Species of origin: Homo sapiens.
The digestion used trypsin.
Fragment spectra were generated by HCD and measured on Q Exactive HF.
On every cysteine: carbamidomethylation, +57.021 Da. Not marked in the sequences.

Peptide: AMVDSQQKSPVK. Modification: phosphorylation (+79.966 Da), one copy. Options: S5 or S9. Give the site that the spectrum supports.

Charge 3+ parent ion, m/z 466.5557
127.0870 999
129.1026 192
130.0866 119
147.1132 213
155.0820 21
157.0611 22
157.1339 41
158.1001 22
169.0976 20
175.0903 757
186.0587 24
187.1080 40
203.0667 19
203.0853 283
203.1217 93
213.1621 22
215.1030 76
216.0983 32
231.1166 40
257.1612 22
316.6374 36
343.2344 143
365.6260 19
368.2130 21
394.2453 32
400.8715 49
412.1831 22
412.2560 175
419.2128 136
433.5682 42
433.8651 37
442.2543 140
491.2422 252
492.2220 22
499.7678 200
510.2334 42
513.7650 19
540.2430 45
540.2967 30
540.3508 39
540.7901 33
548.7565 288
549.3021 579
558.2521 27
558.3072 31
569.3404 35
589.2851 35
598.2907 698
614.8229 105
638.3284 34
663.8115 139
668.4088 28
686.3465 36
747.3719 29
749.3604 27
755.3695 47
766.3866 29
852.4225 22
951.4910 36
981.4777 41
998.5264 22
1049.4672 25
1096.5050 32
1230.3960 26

Modification site S9, peptide AMVDSQQKS[Phospho]PVK. On the basis of y_4+ at 510.2334, y_5+ at 638.3284 and y_6+ at 766.3866, the site that fits is S9, not S5.

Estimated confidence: 0.99
Fragment assignments: 129.1026 y_1-H2O+; 130.0866 y_1-NH3+; 147.1132 y_1+; 175.0903 a_2+; 187.1080 VD-CO internal; 203.0667 DS internal; 203.0853 b_2+; 203.1217 MV-CO internal; 215.1030 VD internal; 216.0983 SQ internal; 231.1166 MV internal; 257.1612 QK internal; 343.2344 y_3+; 412.2560 y_4-H3PO4+; 442.2543 y_8-H3PO4++; 491.2422 y_8++; 492.2220 y_4-H2O+; 499.7678 y_9-H3PO4++; 510.2334 y_4+; 540.2430 y_9-NH3++; 540.3508 y_5-H3PO4+; 548.7565 y_9++; 549.3021 y_10-H3PO4++; 589.2851 y_10-H2O++; 598.2907 y_10++; 614.8229 y_11-H3PO4++; 638.3284 y_5+; 663.8115 y_11++; 668.4088 y_6-H3PO4+; 749.3604 y_6-NH3+; 766.3866 y_6+; 981.4777 y_8+; 998.5264 y_9-H3PO4+; 1096.5050 y_9+